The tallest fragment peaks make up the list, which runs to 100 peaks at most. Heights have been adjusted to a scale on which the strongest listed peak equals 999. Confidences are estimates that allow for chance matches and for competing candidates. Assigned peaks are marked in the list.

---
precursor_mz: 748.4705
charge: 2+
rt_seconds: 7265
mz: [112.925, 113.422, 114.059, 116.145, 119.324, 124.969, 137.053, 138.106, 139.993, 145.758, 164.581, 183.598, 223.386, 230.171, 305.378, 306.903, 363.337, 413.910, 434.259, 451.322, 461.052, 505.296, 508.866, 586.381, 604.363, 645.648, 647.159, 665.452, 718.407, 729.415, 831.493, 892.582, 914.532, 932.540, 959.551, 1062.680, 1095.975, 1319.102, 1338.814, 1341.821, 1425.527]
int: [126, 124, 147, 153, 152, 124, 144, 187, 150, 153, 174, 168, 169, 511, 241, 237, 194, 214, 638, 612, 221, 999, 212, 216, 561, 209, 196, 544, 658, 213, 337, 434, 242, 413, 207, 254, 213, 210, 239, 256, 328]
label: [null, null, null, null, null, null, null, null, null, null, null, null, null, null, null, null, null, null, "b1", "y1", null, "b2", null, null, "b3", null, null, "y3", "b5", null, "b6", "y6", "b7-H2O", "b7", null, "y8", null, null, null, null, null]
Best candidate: [+304.2071]-EAVGGITIK[+304.2071] (0.99)
PTMs: a TMTpro tag on the N-terminus and a TMTpro tag on K9
Chemical formula: C55[13C]14H120N12[15N]4O19
Share of listed intensity explained: 48%
Backbone bonds with an ion: 7 of 8
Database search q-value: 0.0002
Protein match: Metabotropic glutamate receptor 5 (Grm5, Q3UVX5)
Organism: Mus musculus
Observed mass: 1494.926 Da

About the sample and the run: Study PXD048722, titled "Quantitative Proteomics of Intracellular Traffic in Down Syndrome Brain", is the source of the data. This one is from Mus musculus. Experimental condition: strain: Ts65Dn x B6C3F1 offspring; material: cerebral cortex synaptic fraction; extract: Triton-insoluble synaptic fraction. Enzyme used for proteolysis: trypsin. Mass spectrometer: Orbitrap Fusion.